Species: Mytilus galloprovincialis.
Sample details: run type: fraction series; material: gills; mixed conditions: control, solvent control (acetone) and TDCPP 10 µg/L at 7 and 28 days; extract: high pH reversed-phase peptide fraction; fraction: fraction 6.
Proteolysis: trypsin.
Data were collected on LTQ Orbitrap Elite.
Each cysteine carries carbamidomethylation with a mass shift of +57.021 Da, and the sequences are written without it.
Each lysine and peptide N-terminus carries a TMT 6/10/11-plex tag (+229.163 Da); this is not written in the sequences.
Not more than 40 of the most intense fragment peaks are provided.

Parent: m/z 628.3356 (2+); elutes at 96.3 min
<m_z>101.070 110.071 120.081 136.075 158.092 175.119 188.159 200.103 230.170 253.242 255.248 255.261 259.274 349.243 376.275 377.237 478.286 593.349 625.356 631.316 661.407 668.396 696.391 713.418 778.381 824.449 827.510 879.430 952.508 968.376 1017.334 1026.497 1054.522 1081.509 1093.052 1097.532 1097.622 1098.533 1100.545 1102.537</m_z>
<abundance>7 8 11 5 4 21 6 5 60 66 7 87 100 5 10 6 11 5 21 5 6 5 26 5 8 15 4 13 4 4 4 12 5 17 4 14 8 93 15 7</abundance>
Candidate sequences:
1. FTFAQQER [near certain, 99%]
Mods: only the fixed ones | Monoisotopic mass: 1254.6560 Da | Error: +0.5 ppm | Matched intensity: 31% | Bond coverage: 7 of 7 | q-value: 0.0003 | Source protein: Dystonin (MGAL_10B065686, A0A8B6GZS7) | Protein positions: 262-269
Explained peaks:
| m/z | ion |
|---|---|
| 175.119 | y1 |
| 631.316 | y5 |
| 778.381 | y6 |
| 879.430 | y7 |
| 377.237 | b1 |
| 478.286 | b2 |
| 625.356 | b3 |
| 696.391 | b4 |
| 824.449 | b5 |
| 952.508 | b6 |
| 158.092 | y1-NH3 |
| 349.243 | a1 |
| 668.396 | a4 |
| 101.070 | imm. Q |
| 120.081 | imm. F |
| 230.170 | tag ion |